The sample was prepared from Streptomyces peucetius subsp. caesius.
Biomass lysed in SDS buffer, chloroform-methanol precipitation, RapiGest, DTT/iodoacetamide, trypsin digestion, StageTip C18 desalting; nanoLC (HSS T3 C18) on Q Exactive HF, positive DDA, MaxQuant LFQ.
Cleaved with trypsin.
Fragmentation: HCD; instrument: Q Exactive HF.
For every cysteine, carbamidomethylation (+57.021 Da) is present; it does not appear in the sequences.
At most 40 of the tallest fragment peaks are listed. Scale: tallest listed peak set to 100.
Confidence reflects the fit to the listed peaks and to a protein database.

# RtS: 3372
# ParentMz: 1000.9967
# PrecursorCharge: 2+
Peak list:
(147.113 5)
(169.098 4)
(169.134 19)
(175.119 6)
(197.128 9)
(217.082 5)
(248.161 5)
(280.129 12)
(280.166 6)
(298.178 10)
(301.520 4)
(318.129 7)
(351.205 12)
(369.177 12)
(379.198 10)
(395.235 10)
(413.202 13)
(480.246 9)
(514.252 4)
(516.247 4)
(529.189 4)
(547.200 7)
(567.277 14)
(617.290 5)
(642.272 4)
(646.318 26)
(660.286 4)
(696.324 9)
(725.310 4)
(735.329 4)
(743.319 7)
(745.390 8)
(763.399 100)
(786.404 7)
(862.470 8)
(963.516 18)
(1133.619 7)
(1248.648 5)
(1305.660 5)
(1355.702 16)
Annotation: {"763.399": "y7+", "169.134": "internal PV-CO", "963.516": "y9+", "567.277": "y5+", "413.202": "internal PVTD", "280.129": "b3+", "351.205": "a4+", "369.177": "internal PVGD", "298.178": "internal PVT", "379.198": "b4+", "395.235": "y3+", "696.324": "b7+", "197.128": "internal PV", "480.246": "b5+", "862.470": "y8+", "745.390": "y7-H2O+", "318.129": "internal TDT", "1133.619": "y11+", "280.166": "internal PVT-H2O", "248.161": "y2+", "147.113": "y1+", "617.290": "internal PVGDFT", "217.082": "internal TD", "1305.660": "y13+", "1248.648": "y12+", "514.252": "internal PVTDT", "516.247": "internal PVGDF", "735.329": "b8-H2O+", "169.098": "internal AP"}
First choice: [Gln->pyro-Glu]-QAPVTDTGDGITVPVGDFTK
ID confidence: near certain, 99%
Theoretical neutral mass: 1999.9739 Da | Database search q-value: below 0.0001 | Order taken from the database: Q1-P3, D6-T7, G10-I11, P14-V15, G16-D17